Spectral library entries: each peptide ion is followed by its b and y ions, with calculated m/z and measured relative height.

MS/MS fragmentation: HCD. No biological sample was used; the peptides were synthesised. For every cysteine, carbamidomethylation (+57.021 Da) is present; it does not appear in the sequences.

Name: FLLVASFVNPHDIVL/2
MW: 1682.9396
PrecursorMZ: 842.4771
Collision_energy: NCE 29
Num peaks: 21
132.102 20 y1
231.170 40 y2
261.160 999 b2
374.244 529 b3
473.312 90 b4
544.349 30 b5
596.340 130 y5
606.325 20 y11^2
631.381 20 b6
670.854 10 b12^2
693.393 340 y6
778.450 10 b7
807.436 100 y7
906.504 80 y8
1053.573 70 y9
1140.605 160 y10
1211.642 260 y11
1310.710 120 y12
1340.700 10 b12
1423.794 70 y13
1453.784 10 b13

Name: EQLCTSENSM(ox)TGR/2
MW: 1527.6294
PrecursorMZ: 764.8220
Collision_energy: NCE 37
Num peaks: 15
175.119 164 y1
232.140 260 y2
258.108 999 b2
333.188 233 y3
341.153 178 y6^2
371.193 123 b3
480.223 68 y4
567.255 150 y5
681.298 274 y6
810.341 150 y7
897.373 424 y8
998.421 424 y9
1049.420 82 b9
1158.451 274 y10
1271.536 96 y11

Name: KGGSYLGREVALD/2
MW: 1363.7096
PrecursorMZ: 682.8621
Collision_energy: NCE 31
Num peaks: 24
134.045 30 y1
186.124 200 b2
243.145 50 b3
247.129 160 y2
318.166 30 y3
330.177 50 b4
410.227 30 b8^2
474.749 140 b9^2
493.241 80 b5
524.283 509 b10^2
559.801 999 b11^2
606.325 90 b6
616.343 889 b12^2
702.378 70 y6
759.400 450 y7
819.447 50 b8
872.484 290 y8
948.490 50 b9
1035.547 190 y9
1047.558 80 b10
1118.595 180 b11
1122.579 120 y10
1179.600 280 y11
1236.622 909 y12

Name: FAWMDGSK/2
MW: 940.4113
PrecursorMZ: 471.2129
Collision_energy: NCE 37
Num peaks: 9
147.113 300 y1
219.113 260 b2
234.145 190 y2
291.166 999 y3
405.192 20 b3
406.193 829 y4
537.234 949 y5
723.313 719 y6
794.350 340 y7

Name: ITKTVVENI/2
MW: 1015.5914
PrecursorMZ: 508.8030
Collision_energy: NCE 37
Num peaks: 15
132.102 999 y1
215.139 522 b2
246.145 655 y2
321.713 33 b6^2
343.234 255 b3
375.187 44 y3
386.234 44 b7^2
444.282 577 b4
543.350 444 b5
573.324 33 y5
642.419 366 b6
771.461 133 b7
802.467 178 y7
885.504 100 b8
903.515 133 y8

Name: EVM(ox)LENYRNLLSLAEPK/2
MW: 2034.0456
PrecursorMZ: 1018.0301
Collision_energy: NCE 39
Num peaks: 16
147.113 290 y1
229.118 70 b2
244.166 999 y2
373.208 20 y3
376.154 60 b3
444.245 40 y4
489.238 20 b4
557.329 20 y5
639.811 20 b10^2
644.361 30 y6
1140.674 10 y10
1165.531 20 b9
1278.615 30 b10
1417.780 20 y12
1478.731 20 b12
1546.822 20 y13

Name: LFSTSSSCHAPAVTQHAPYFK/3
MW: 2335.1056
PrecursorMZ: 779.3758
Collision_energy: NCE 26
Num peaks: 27
147.113 67 y1
261.160 348 b2
294.181 45 y2
348.192 79 b3
457.245 22 y3
496.253 56 y8^2
545.788 11 y9^2
554.297 180 y4
625.334 90 y5
629.833 79 y11^2
665.351 79 y12^2
673.314 22 b13^2
733.881 22 y13^2
762.393 135 y6
813.896 22 y14^2
856.396 34 b16^2
857.412 123 y15^2
891.915 67 b17^2
900.928 168 y16^2
944.444 191 y17^2
991.500 67 y8
994.968 202 y18^2
1021.973 22 b19^2
1038.484 999 y19^2
1095.507 90 b20^2
1112.018 112 y20^2
1258.658 90 y11

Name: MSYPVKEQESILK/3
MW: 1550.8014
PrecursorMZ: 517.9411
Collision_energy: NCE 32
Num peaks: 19
147.113 220 y1
219.080 150 b2
260.197 130 y2
373.281 10 y3
382.143 20 b3
460.313 50 y4
487.779 200 y8^2
537.314 80 y9^2
585.840 999 y10^2
589.356 30 y5
667.372 230 y11^2
703.355 60 b12^2
710.888 170 y12^2
717.414 60 y6
846.457 180 y7
963.460 20 b8
974.552 210 y8
1073.620 50 y9
1170.673 100 y10

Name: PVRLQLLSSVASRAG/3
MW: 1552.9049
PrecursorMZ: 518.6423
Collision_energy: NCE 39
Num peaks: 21
147.076 70 y2
197.128 60 b2
297.690 569 b5^2
303.178 30 y3
353.230 110 b3
354.232 290 b6^2
390.210 240 y4
410.774 20 b7^2
461.247 979 y5
466.314 90 b4
560.315 370 y6
594.372 669 b5
647.347 450 y7
707.456 639 b6
728.933 60 y14^2
734.379 999 y8
820.540 110 b7
847.463 130 y9
907.572 40 b8
960.547 20 y10
994.604 40 b9